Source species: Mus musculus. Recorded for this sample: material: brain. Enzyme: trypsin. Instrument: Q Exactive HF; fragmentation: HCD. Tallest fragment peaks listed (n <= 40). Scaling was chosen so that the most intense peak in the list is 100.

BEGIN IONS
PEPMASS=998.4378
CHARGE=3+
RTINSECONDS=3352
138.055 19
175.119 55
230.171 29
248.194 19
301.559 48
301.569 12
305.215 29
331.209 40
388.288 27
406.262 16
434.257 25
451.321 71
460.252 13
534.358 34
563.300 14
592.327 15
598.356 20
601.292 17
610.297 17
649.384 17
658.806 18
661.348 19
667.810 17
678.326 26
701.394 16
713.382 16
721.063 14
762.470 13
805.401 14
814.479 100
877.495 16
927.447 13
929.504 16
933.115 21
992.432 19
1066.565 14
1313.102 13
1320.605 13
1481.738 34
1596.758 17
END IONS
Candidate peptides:
* [+304.2071]-TGES[+79.9663]ARSEDDAAS[+79.9663]GEHDIQIEGVR (fair)
* [+304.2071]-TGESARS[+79.9663]EDDAAS[+79.9663]GEHDIQIEGVR (speculative)
* [+304.2071]-TGES[+79.9663]ARS[+79.9663]EDDAASGEHDIQIEGVR (speculative)
Same sequence; the site is what is uncertain.
Protein: Synaptic vesicle 2-related protein (Svop, Q8BFT9)
Residues: 19-42
Organism: Mus musculus
Interpreted peaks, assuming the first:
175.119: y1
305.215: cleaved tag
331.209: y3
406.262: b1
460.252: y4
592.327: b3
610.297: b9-H3PO4²⁺
661.348: b4-H3PO4
667.810: b10-H3PO4²⁺
701.394: y6
814.479: y7
929.504: y8
992.432: parent-H2O³⁺
1066.565: y9